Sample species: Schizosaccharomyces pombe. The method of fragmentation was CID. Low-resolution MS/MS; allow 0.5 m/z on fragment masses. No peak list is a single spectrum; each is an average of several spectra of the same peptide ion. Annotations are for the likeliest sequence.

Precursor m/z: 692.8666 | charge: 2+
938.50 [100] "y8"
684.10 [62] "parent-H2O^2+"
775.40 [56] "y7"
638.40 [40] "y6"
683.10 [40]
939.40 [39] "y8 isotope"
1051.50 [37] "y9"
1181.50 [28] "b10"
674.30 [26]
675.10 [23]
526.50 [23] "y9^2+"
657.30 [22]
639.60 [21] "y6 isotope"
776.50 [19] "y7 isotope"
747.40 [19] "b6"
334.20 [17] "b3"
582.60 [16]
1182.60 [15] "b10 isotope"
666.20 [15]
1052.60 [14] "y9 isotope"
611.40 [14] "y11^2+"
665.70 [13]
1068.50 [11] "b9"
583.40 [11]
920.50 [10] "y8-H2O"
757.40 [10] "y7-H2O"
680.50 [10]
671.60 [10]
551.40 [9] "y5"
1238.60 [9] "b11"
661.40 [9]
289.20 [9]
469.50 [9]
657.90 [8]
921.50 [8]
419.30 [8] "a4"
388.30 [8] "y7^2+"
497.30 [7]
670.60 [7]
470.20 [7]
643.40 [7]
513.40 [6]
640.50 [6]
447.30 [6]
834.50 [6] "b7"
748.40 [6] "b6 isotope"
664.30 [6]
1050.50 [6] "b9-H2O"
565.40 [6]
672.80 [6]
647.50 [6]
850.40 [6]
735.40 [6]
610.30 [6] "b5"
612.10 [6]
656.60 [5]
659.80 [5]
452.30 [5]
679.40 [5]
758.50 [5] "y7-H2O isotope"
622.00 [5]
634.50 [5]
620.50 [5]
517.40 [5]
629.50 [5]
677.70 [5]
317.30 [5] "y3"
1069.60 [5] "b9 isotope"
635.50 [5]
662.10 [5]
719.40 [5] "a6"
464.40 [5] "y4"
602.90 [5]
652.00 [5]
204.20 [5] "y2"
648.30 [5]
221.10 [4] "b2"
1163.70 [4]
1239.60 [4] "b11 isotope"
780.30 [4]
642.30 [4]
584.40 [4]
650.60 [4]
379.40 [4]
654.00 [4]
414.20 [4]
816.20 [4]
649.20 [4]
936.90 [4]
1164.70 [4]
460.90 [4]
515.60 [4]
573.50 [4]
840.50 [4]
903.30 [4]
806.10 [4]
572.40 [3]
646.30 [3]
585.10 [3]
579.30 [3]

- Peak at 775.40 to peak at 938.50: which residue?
  The match is tyrosine (Y): gap 163.10, residue mass 163.06.

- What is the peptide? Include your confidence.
  YGIIYHSSFIGK (prob. 0.99)

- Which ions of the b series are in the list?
  b2, b3, b5, b6, b7, b9, b10 and b11.